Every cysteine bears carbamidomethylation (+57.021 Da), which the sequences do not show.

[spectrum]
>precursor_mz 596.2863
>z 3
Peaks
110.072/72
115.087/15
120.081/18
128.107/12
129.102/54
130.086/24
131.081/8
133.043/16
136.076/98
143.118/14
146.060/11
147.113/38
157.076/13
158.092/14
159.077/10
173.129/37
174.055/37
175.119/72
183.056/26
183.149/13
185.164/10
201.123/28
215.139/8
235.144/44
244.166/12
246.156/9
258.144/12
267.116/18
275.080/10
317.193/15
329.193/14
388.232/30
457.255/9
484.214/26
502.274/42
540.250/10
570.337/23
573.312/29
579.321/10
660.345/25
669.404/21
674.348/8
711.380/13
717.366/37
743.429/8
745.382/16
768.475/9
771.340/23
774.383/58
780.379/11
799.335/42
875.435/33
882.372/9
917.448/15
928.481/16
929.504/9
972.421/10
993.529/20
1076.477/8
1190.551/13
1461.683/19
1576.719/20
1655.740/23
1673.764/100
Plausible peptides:
1) LPDRDPW(diox)TGGSANAAAR (85%)
Modifications: dioxidation on W7
Elemental formula: C74H115N25O27
Error: -1.3 ppm
Backbone bonds with an ion: 14 of 16
Order taken from the database: R4-D5, P6-W7
Peak annotations: y1 175.12, y2 246.16, y3 317.19, y4 388.23, y5 502.27, y6 573.31, y7 660.35, y8 717.37, y9 774.38, y10 875.44, y12 1190.55, y14 1461.68, y15 1576.72, y16 1673.76, y1-NH3 158.09, y11-NH3 1076.48, y16-H2O 1655.74, a2 183.15, int. PDRD 484.21, int. PDRDPW(diox) 799.34

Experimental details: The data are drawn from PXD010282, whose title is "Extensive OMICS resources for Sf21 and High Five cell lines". Species listed for the study: Spodoptera frugiperda and Trichoplusia ni. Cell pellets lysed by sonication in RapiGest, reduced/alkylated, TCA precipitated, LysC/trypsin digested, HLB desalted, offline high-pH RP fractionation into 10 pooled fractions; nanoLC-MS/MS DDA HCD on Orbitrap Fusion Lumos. Recorded for this sample: strain: Sf21; material: cells; extract: tryptic peptides, high pH reversed-phase prefractionated; method: MaxQuant Andromeda peak list, HCD FTMS. enzyme=trypsin. Charge deconvolution was applied to those fragments whose charge was readable.